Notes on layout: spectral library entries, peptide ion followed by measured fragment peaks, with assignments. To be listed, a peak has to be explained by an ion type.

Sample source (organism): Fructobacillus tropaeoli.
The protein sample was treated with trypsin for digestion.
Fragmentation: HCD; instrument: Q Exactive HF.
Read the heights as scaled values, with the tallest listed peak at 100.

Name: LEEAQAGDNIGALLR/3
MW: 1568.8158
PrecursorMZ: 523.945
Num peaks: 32
84.04 11 Imm-E-H2O
86.10 100 Imm-L/I
87.06 7 Imm-N
88.04 5 Imm-D
101.07 6 Imm-Q
102.06 4 Imm-E
129.07 3 internal-AG
143.12 3 internal-IG-CO
158.09 1 y1-NH3
171.11 1 internal-IG
173.06 2 internal-GD
175.12 13 y1
200.10 4 internal-AQ
215.14 11 a2
230.08 2 internal-DN
242.15 4 internal-IGA
243.13 11 b2
244.09 6 internal-AGD
271.18 4 y2-NH3
287.10 1 internal-GDN
288.20 4 y2
311.13 4 internal-EAQ-H2O
329.15 2 internal-EAQ
330.13 1 internal-EEA
358.13 3 internal-AGDN
372.18 4 b3
401.29 6 y3
443.22 3 b4
472.32 7 y4
529.35 45 y5
571.27 2 b5
642.43 3 y6
Match confidence: very strong